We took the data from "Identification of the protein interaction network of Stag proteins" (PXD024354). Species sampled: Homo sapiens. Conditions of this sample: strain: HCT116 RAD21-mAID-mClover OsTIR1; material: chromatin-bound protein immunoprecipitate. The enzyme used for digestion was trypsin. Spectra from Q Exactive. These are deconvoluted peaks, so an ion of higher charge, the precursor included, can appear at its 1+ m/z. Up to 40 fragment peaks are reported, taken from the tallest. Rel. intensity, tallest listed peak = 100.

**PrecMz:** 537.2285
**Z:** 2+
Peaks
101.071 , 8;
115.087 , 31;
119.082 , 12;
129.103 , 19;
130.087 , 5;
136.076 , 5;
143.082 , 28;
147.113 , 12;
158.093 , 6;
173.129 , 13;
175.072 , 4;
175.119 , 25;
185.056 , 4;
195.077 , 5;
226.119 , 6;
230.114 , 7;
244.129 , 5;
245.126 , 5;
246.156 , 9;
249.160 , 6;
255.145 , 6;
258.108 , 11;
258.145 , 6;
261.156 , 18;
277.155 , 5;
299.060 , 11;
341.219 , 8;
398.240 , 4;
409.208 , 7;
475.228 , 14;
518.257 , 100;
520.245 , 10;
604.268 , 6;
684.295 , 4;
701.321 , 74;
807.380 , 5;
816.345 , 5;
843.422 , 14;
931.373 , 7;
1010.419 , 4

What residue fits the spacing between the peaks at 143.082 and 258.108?
Between the peaks lies a gap of 115.026, matching aspartate (D), for which the residue mass is 115.027.

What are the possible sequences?
AADDPENGER (0.99)

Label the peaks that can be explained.
a2 at 115.087, b2 at 143.082, y1-NH3 at 158.093, y1 at 175.119, a3 at 230.114, b3 at 258.108, y4 at 475.228, y5 at 604.268, y6-NH3 at 684.295, y6 at 701.321, y7 at 816.345, y8 at 931.373

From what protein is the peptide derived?
Nucleosome-remodeling factor subunit BPTF (BPTF, Q12830), residues 726 to 735.